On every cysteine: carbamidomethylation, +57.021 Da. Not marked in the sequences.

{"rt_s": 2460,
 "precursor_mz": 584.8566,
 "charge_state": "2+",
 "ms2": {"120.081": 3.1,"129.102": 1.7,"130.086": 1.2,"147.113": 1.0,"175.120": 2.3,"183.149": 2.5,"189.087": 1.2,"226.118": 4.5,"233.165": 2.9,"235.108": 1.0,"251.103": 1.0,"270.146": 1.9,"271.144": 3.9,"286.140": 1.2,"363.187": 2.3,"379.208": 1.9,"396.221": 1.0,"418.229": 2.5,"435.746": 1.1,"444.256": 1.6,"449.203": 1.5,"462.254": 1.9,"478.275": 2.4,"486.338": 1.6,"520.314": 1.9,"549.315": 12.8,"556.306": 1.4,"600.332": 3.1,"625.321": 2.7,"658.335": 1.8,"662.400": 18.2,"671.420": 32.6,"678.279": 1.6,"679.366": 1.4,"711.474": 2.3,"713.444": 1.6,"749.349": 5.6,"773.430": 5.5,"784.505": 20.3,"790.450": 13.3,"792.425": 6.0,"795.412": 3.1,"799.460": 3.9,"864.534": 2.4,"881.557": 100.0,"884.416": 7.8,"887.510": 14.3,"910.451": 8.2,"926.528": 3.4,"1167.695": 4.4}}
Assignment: TSVPLGQVLVR (confidence 99%)
Formula: C52H93N15O15
Mass error: +0.9 ppm
Intensity explained: 50%
Bond coverage: 6 of 10
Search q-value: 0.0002
What each peak is: y1 (175.120) | y4 (486.338) | y6 (671.420) | y7 (784.505) | y8 (881.557) | b2 (189.087) | y8-NH3 (864.534) | b3-H2O (270.146) | internal-PLGQ (396.221)
Further peaks fit a co-eluting peptide: YDPQIAVFGR (2+, m/z 583.30): y3 (379.208) | y4 (478.275) | y5 (549.315) | y6 (662.400) | y8 (887.510)

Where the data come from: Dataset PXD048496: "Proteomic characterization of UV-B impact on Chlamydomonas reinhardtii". Organism(s): Chlamydomonas reinhardtii. Sample details: material: cells, membrane-enriched pellet; treatment: UV-B; time: 16 h; medium: High Salt Medium. enzyme=trypsin. Run on Q Exactive HF.